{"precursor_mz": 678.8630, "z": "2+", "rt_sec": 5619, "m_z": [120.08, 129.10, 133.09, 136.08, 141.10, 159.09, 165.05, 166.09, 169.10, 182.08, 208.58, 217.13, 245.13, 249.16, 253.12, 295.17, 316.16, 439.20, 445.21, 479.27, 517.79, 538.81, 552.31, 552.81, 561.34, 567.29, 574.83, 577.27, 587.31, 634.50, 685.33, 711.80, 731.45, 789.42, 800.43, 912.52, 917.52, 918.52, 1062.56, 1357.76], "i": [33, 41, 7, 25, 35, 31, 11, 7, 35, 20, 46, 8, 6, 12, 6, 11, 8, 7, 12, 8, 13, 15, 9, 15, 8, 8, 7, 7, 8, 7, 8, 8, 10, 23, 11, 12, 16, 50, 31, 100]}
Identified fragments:
182.08,y1
295.17,y2
912.52,y8
169.10,b2
316.16,b3
445.21,b4
800.43,b8
1062.56,b10
141.10,a2
120.08,imm F
136.08,imm Y
Possible sequences:
  APFEGLGKVYIY, probability 0.99
Mods: none
Error: -0.8 ppm
Explained intensity: 32%
Bonds covered: 6 of 11
From protein: Integrin alpha-3 (ITGA3, P26006)

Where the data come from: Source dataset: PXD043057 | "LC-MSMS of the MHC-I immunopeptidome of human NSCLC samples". Species: Homo sapiens. Sample conditions: material: lung tumor tissue; clinical group: non-small cell lung carcinoma; extract: MHC class I immunoprecipitation (W6/32), eluted peptides. Sample preparation did not include digestion with a protease. Instrument for these spectra: orbitrap.